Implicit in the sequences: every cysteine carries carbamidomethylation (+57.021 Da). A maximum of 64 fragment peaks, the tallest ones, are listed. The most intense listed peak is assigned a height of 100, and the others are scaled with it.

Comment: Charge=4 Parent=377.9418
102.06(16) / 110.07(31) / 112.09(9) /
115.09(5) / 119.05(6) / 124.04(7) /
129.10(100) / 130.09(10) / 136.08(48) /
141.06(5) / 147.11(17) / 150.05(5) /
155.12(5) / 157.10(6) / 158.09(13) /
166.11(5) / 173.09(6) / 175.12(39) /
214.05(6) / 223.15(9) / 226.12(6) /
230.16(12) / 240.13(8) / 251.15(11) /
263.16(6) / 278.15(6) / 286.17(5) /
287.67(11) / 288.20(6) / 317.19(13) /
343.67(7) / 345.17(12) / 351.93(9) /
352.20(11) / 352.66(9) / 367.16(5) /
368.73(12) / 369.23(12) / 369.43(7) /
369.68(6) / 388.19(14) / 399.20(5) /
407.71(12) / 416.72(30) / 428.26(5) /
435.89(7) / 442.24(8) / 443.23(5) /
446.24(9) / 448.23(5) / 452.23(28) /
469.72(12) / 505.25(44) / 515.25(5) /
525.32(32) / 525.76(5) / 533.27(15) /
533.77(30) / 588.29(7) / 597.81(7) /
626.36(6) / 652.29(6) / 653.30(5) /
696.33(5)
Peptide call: NAEKYAEEDRRK (99%)
Modified residues: none
Molecular formula: C62H101N21O23
Bonds covered: 8 of 11
Stretches of unproven order: N1-E3
Peaks accounted for:
y1 147.11
y3(2+) 230.16
y4(2+) 287.67
y5(2+) 352.20
y6(2+) 416.72
y7(2+) 452.23
y8(2+) 533.77
y9(2+) 597.81
y1-18 129.10
y1-17 130.09
y6-18(2+) 407.71
y7-18(2+) 443.23
a2 158.09
immonium E 102.06
immonium R-17 112.09
immonium Y 136.08

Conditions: Sample organism: Homo sapiens. Conditions of this sample: material: cell line; strain: OVCA433. The peptides result from digestion with trypsin. Fragment ions were generated by HCD.